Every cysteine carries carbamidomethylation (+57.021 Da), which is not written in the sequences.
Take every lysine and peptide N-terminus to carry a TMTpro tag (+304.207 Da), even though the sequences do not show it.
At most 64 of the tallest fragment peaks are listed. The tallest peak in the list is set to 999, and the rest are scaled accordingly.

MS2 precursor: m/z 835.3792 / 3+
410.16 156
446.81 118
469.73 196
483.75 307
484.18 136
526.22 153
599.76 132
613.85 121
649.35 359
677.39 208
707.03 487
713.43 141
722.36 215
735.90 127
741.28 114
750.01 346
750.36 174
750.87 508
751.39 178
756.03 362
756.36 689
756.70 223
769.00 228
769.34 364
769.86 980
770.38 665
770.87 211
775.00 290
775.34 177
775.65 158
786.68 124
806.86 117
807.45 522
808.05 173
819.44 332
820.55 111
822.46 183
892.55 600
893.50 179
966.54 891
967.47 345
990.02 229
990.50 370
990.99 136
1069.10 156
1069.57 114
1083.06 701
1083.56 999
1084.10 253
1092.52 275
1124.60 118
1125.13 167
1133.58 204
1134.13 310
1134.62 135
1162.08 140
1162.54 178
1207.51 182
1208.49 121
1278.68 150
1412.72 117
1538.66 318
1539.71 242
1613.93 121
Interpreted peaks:
* 410.16 = b(4)^2
* 469.73 = y(7)^2
* 483.75 = b(5)^2
* 526.22 = y(4)
* 613.85 = b(7)^2
* 649.35 = b(8)^2
* 707.03 = b(9)^2
* 756.36 = b(16)^3
* 769.86 = y(13)^2
* 819.44 = b(4)
* 820.55 = b(4) isotope
* 966.54 = b(5)
* 967.47 = b(5) isotope
* 990.02 = b(14)^2
* 1083.06 = b(15)^2
* 1092.52 = y(9)
* 1124.60 = b(16)-18^2
* 1133.58 = b(16)^2
* 1162.08 = b(17)^2
* 1207.51 = y(10)
* 1208.49 = y(10) isotope
* 1278.68 = y(11)
* 1412.72 = b(9)
* 1538.66 = y(13)
* 1539.71 = y(13) isotope
Matches: {"HDDFFPYADGPHQFWTGY": 0.99}
Molecular formula: C114[13C]7H151N25[15N]2O32
Mass error: -1.4 ppm
Order taken from the database: H1-F4, P6-Y7, G10-P11, H12-F14

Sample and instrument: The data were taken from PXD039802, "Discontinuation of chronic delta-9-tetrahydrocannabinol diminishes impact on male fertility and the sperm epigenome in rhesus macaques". The sample is from Macaca mulatta. Sample conditions: run type: fraction series; material: seminal fluid; mixed conditions: pre-THC, moderate THC, heavy THC and post-discontinuation samples plus pooled reference. The digesting enzyme was trypsin. The instrument in this experiment was Orbitrap Fusion. Expect fragment mass errors of up to 0.5 m/z.